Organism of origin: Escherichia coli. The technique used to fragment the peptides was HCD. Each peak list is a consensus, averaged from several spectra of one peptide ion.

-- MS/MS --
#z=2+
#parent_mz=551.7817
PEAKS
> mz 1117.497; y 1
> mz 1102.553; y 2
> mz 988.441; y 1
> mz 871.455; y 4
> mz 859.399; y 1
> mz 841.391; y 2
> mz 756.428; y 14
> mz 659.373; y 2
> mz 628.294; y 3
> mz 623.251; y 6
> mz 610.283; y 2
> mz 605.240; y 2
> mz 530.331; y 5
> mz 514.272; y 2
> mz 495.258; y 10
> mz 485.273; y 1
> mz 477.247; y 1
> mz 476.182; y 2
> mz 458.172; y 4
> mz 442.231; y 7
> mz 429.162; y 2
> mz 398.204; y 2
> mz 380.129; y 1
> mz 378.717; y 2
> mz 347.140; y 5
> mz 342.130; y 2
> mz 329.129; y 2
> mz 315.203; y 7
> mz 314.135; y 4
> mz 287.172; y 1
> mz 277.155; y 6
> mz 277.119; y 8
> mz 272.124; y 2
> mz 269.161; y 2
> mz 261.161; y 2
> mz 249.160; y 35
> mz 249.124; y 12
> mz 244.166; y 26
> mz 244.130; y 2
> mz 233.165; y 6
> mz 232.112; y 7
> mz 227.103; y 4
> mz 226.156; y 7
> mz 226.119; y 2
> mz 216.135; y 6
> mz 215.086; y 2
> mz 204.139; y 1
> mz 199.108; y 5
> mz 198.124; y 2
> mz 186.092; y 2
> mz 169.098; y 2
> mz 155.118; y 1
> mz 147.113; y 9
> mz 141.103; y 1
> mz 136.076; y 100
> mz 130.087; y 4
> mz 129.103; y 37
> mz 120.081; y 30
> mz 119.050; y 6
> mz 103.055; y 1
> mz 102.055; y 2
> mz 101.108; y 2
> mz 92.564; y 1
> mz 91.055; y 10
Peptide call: CKDPESKAPK
How sure: very strong, 99%
Could also be: none
Explained intensity: 36% | Bond coverage: 7 of 9 | From protein: Metal-binding protein ZinT (zinT, P76344)
Peak annotations: 101.11 is immonium K; 102.06 is immonium E; 129.10 is y1-H2O; 130.09 is y1-NH3; 147.11 is y1; 215.09 is b2-NH3; 226.16 is y2-H2O; 232.11 is b2; 244.17 is y2; 269.16 is internal SKA-H2O; 287.17 is internal SKA; 314.14 is internal PES; 315.20 is y3; 329.13 is b3-H2O; 342.13 is internal DPE; 347.14 is b3; 378.72 is y7^2; 429.16 is internal DPES; 442.23 is internal PESK; 530.33 is y5; 659.37 is y6; 756.43 is y7; 841.39 is b8-H2O; 859.40 is b8; 871.46 is y8; 1102.55 is precursor